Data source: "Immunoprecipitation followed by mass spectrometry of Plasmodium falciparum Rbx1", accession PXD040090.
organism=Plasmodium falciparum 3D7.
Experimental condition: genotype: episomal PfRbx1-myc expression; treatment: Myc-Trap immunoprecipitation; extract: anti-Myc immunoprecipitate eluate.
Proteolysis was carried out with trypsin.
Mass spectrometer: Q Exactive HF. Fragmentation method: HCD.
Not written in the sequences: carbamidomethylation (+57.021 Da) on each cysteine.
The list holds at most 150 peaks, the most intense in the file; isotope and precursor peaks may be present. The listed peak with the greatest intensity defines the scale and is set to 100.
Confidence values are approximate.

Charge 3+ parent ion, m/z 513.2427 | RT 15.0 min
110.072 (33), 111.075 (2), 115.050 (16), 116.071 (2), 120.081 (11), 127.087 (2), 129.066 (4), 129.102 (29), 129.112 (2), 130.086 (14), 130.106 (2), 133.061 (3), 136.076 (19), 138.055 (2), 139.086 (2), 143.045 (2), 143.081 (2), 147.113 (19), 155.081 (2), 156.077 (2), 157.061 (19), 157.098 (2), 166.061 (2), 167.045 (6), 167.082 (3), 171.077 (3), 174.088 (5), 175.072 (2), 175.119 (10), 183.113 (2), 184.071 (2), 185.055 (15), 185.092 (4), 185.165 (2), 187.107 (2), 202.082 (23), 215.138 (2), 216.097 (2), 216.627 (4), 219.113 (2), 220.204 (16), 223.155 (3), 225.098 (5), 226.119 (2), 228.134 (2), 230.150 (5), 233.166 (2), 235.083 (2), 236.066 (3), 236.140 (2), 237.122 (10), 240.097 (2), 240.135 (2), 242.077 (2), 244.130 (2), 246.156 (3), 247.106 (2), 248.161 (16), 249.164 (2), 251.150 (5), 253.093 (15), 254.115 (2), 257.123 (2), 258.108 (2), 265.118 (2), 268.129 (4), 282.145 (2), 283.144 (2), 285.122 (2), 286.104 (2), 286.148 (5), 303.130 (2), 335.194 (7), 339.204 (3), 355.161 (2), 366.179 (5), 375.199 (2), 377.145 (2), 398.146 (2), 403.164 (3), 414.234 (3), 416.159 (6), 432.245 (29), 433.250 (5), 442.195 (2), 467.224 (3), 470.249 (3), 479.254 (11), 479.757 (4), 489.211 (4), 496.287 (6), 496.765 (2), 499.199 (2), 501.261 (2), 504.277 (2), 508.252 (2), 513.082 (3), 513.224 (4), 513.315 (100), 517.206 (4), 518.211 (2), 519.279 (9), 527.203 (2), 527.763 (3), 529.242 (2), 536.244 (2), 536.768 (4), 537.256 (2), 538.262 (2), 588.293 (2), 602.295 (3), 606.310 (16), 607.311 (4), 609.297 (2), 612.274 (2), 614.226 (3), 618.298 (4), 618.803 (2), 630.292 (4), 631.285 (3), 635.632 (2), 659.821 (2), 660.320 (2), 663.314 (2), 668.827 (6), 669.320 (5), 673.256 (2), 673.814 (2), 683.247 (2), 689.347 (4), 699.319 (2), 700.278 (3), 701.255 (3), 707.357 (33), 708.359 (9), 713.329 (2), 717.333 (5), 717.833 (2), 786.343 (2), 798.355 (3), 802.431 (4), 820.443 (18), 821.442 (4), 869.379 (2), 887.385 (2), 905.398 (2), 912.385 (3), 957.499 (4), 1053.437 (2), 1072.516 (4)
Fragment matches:
mz,ion
147.11,y(1) +K
248.16,y(2) +T
335.19,y(3) +S
432.25,y(4) +P
216.63,y(4)(2+)
519.28,y(5) +S
606.31,y(6) +S
707.36,y(7) +T
820.44,y(8) +L
957.50,y(9) +H
479.25,y(9)(2+)
536.77,y(10)(2+) +D
618.30,y(11)(2+) +Y
668.83,y(12)(2+) +T
202.08,b(2) +SN
303.13,b(3) +T
129.10,y(1)-H2O
130.09,y(1)-NH3
230.15,y(2)-H2O
116.07,y(2)-NH3(2+)
414.23,y(4)-H2O
588.29,y(6)-H2O
689.35,y(7)-H2O
802.43,y(8)-H2O
470.25,y(9)-H2O(2+)
527.76,y(10)-H2O(2+)
609.30,y(11)-H2O(2+)
659.82,y(12)-H2O(2+)
717.33,y(13)-NH3(2+)
184.07,b(2)-H2O
185.06,b(2)-NH3
285.12,b(3)-H2O
286.10,b(3)-NH3
701.26,b(6)-NH3
174.09,a(2)
157.06,int. SS-H2O
157.10,int. SP-CO
167.08,int. SP-H2O
175.07,int. SS
185.09,int. SP
215.14,int. LT
216.10,int. NT
223.16,int. HL-CO
225.10,int. DH-CO
237.12,int. TY-CO
247.11,int. TY-H2O
251.15,int. HL
253.09,int. DH
265.12,int. TY
366.18,int. DHL
416.16,int. YDH
467.22,int. DHLT
517.21,int. TYDH
529.24,int. YDHL
110.07,imm. H
136.08,imm. Y
111.08,imm. H M+1
130.11,y(1)-H2O M+1
249.16,y(2) M+1
433.25,y(4) M+1
479.76,y(9)(2+) M+1
518.21,int. TYDH M+1
607.31,y(6) M+1
618.80,y(11)(2+) M+1
660.32,y(12)-H2O(2+) M+1
708.36,y(7) M+1
717.83,y(13)-NH3(2+) M+1
821.44,y(8) M+1
Top hit: SNTYDHLTSSPSTK
Certainty: 0.99
Modified residues: none
Precursor mass error: +0.4 ppm
Protein match: Uncharacterized protein (PF3D7_0704300, A0A143ZVW7)
Position in protein: 851-864
Organism: Plasmodium falciparum
Order taken from the database: S1-N2